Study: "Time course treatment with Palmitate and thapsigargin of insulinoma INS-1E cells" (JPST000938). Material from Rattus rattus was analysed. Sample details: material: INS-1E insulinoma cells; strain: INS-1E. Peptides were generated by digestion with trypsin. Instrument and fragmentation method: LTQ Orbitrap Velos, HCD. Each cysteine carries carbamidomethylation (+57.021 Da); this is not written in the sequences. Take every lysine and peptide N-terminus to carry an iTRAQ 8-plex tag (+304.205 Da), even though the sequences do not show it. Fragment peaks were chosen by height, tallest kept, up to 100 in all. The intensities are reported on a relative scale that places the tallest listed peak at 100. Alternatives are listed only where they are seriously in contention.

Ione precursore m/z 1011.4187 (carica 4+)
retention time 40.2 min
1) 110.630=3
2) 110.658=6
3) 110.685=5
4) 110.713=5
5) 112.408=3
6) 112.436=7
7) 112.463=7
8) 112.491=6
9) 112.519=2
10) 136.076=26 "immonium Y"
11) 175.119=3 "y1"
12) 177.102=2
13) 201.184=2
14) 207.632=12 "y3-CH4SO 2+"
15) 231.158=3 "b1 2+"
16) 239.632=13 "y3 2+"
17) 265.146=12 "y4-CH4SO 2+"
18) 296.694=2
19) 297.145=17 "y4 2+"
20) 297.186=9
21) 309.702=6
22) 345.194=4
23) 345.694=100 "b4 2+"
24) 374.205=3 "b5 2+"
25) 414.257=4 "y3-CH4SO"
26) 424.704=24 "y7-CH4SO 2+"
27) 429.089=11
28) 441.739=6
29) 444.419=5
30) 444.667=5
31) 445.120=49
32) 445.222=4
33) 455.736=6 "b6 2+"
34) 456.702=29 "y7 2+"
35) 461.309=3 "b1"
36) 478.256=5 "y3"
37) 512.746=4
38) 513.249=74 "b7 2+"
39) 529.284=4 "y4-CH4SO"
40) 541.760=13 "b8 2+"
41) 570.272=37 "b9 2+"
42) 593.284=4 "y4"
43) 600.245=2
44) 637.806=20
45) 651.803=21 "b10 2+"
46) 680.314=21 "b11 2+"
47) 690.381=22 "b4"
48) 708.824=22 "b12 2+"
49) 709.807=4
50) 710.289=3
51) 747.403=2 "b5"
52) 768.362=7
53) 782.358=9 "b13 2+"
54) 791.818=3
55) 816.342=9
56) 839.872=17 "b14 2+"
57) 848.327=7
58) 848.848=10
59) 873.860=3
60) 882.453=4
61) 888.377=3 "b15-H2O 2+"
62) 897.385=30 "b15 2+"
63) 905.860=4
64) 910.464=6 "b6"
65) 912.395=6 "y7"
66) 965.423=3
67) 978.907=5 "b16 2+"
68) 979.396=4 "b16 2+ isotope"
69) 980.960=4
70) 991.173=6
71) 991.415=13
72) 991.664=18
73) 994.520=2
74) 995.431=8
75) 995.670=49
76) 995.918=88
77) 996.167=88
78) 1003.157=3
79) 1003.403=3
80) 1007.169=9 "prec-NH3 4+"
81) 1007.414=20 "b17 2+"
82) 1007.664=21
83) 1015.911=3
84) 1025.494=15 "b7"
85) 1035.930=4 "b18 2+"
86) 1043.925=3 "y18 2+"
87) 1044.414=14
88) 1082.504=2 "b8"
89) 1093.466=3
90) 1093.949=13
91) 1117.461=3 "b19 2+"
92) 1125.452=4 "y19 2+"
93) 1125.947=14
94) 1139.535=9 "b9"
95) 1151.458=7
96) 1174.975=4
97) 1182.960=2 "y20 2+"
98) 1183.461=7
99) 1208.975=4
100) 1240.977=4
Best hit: RGGDGYDGGYGGFDDYGGYNNYGYGNDGFDDRM(+15.99)R, probability 99%
PTMs: oxidation on M33
Formula: C166[13C]7H232N49[15N]O62S
Monoisotopic mass: 4041.6464 Da
Explained intensity: 51%
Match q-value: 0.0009